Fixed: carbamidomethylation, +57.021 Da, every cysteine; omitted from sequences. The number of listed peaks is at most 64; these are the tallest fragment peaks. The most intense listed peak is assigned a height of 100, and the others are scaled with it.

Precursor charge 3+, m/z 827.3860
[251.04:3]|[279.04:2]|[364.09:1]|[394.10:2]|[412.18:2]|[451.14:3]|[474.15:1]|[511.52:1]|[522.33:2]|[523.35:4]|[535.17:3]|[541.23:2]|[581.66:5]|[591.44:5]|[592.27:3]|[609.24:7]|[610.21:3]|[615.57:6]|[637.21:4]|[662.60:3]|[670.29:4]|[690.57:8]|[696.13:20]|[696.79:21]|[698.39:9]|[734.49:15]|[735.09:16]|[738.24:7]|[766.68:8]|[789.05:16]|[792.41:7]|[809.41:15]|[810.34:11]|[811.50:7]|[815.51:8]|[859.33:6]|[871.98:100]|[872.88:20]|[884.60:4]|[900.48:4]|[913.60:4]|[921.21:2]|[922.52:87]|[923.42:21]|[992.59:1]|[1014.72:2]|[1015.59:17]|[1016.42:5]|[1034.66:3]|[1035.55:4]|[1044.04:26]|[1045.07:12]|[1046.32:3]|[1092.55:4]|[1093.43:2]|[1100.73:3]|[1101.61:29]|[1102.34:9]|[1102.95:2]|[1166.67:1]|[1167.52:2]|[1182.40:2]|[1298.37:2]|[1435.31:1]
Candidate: DYDGWTPLHAAAHWGK(+4)EEACR(+6)
Confidence in the match: 99%
Modifications: a SILAC label on K16 and a heavy SILAC label on R21
Chemical formula: C103[13C]6H148[2H]4N32O33S
Precursor error: -0.4 ppm
Matched intensity: 60%
Bond coverage: 11 of 20
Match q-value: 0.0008
Protein's organism: Homo sapiens
Order not fixed by the main ion series: P7-H9, A10-W14, G15-K16, A19-R21
Fragment ions:
[251.04:3] <a(2)>|[279.04:2] <?>|[364.09:1] <?>|[394.10:2] <?>|[412.18:2] <y(3)>|[451.14:3] <b(4)>|[474.15:1] <?>|[511.52:1] <?>|[522.33:2] <?>|[523.35:4] <?>|[535.17:3] <?>|[541.23:2] <y(4)>|[581.66:5] <?>|[591.44:5] <?>|[592.27:3] <?>|[609.24:7] <?>|[610.21:3] <?>|[615.57:6] <y(16)(3+)>|[637.21:4] <b(5)>|[662.60:3] <?>|[670.29:4] <y(5)>|[690.57:8] <?>|[696.13:20] <?>|[696.79:21] <y(18)(3+)>|[698.39:9] <y(12)(2+)>|[734.49:15] <?>|[735.09:16] <y(19)(3+)>|[738.24:7] <b(6)>|[766.68:8] <?>|[789.05:16] <y(20)(3+)>|[792.41:7] <?>|[809.41:15] <?>|[810.34:11] <?>|[811.50:7] <?>|[815.51:8] <?>|[859.33:6] <y(7)>|[871.98:100] <y(15)(2+)>|[872.88:20] <?>|[884.60:4] <?>|[900.48:4] <?>|[913.60:4] <y(16)-18(2+)>|[921.21:2] <?>|[922.52:87] <y(16)(2+)>|[923.42:21] <?>|[992.59:1] <?>|[1014.72:2] <?>|[1015.59:17] <y(17)(2+)>|[1016.42:5] <?>|[1034.66:3] <?>|[1035.55:4] <?>|[1044.04:26] <y(18)(2+)>|[1045.07:12] <?>|[1046.32:3] <?>|[1092.55:4] <y(19)-18(2+)>|[1093.43:2] <?>|[1100.73:3] <?>|[1101.61:29] <y(19)(2+)>|[1102.34:9] <?>|[1102.95:2] <?>|[1166.67:1] <?>|[1167.52:2] <?>|[1182.40:2] <?>|[1298.37:2] <?>|[1435.31:1] <?>

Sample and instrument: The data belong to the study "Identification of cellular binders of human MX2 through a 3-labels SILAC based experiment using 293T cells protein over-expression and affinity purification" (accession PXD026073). Species sampled: Homo sapiens. The sample: strain: 293T; material: cell lysate; extract: streptavidin affinity purification. Protease used: trypsin. Instrument: LTQ Orbitrap Velos. Low-resolution MS/MS; allow 0.5 m/z on fragment masses.